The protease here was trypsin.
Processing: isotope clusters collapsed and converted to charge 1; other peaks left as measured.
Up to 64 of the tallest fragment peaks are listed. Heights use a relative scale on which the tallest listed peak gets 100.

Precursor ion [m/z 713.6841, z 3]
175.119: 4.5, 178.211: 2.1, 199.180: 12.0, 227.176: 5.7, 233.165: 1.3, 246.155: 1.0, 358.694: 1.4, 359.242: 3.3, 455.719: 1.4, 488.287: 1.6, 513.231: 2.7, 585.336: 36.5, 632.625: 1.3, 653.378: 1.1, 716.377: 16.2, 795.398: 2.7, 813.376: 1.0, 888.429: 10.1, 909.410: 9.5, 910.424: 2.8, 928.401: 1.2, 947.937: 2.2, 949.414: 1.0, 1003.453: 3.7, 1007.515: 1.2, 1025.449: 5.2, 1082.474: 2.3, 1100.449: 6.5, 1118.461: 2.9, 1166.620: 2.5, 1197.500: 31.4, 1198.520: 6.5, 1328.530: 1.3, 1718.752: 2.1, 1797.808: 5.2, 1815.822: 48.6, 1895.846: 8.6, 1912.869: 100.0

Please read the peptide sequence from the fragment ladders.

Charge 3+ and m/z 713.6841 put the neutral mass of the precursor at 2138.030 Da.

y ladder, starting at 19.018 for water plus a proton, read from the C-terminus:
y1 175.119: +156.101 = R
y2 246.155: +71.036 = A
y3 359.242: +113.087 = L/I
y4 488.287: +129.045 = E
y5 585.336: +97.049 = P
y6 716.377: +131.041 = M
y8 888.429: +172.052 = a gap consistent with D + G
y9 1003.453: +115.024 = D
y10 1118.461: +115.008 = D
y? 1718.752: +600.291 = an open gap
y? 1815.822: +97.070 = P
y? 1912.869: +97.047 = P
Last y -> MH+ (whole peptide): 226.17 = tentatively L/I + L/I

These singly charged ions give only part of the sequence: <226.17>PP<600.291>DD<172.052>MPELAR. Mass does not tell L from I, so L stands for either.

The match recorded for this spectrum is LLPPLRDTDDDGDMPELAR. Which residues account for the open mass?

226.17 Da is LL, whose residues add up to 226.168.
600.291 Da is LRDTD, whose residues add up to 600.287.
172.052 Da is GD, whose residues add up to 172.048.
The peptide's calculated mass is 2138.031 Da.

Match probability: 99%
Fragment matches: y1 at 175.119, y2 at 246.155, y3 at 359.242, y4 at 488.287, y5 at 585.336, y6 at 716.377, y6 2+ at 358.694, y8 at 888.429, y9 at 1003.453, y10 at 1118.461, y15 at 1718.752, y16 at 1815.822, y17 at 1912.869, b2 at 227.176, y16-H2O at 1797.808, y17-NH3 at 1895.846, y17-H2O 2+ at 947.937, a2 at 199.180